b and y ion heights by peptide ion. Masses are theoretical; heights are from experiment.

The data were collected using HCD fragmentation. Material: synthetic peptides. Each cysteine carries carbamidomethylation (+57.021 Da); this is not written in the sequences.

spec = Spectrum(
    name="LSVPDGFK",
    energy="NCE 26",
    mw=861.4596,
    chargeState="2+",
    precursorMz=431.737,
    m_z=[147.113, 201.123, 282.145, 294.181, 300.192, 331.679, 351.203, 466.230, 563.282, 662.351, 749.383],
    i=[2, 25, 6, 1, 1, 6, 13, 3, 100, 36, 46],
    ann=["y(1)", "b(2)", "y(5) 2+", "y(2)", "b(3)", "y(6) 2+", "y(3)", "y(4)", "y(5)", "y(6)", "y(7)"]
)

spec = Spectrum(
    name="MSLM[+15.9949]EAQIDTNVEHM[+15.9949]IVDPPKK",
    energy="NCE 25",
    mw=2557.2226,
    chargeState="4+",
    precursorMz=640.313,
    m_z=[147.113, 219.080, 235.160, 469.313, 479.199, 584.340, 584.638, 605.318, 608.242, 654.853, 679.279, 711.874, 762.398, 807.338, 808.358, 819.911, 876.453, 940.483],
    i=[4, 3, 12, 76, 5, 6, 13, 5, 23, 5, 14, 13, 46, 36, 11, 100, 44, 12],
    ann=["y(1)", "b(2)", "y(4) 2+", "y(4)", "b(4)", "y(5)", "y(15) 3+", "y(10) 2+", "b(5)", "y(11) 2+", "b(6)", "y(12) 2+", "y(13) 2+", "b(7)", "b(14) 2+", "y(14) 2+", "y(15) 2+", "y(16) 2+"]
)

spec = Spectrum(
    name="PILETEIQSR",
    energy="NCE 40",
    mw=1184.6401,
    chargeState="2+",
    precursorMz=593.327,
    m_z=[175.119, 211.144, 262.151, 324.228, 390.210, 453.271, 503.294, 632.336, 733.384, 862.427, 975.511, 1088.595],
    i=[42, 100, 10, 13, 11, 6, 27, 13, 47, 46, 99, 25],
    ann=["y(1)", "b(2)", "y(2)", "b(3)", "y(3)", "b(4)", "y(4)", "y(5)", "y(6)", "y(7)", "y(8)", "y(9)"]
)

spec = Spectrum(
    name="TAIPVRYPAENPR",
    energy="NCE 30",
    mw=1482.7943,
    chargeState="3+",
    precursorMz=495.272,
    m_z=[173.092, 175.119, 272.172, 286.176, 342.177, 383.229, 386.215, 423.709, 501.759, 515.257, 551.294, 586.294, 599.820, 656.362, 683.347, 691.881, 846.410],
    i=[14, 1, 1, 2, 1, 1, 2, 1, 1, 1, 3, 1, 100, 15, 2, 3, 1],
    ann=["b(2)", "y(1)", "y(2)", "b(3)", "y(6) 2+", "b(4)", "y(3)", "y(7) 2+", "y(8) 2+", "y(4)", "y(9) 2+", "y(5)", "y(10) 2+", "y(11) 2+", "y(6)", "y(12) 2+", "y(7)"]
)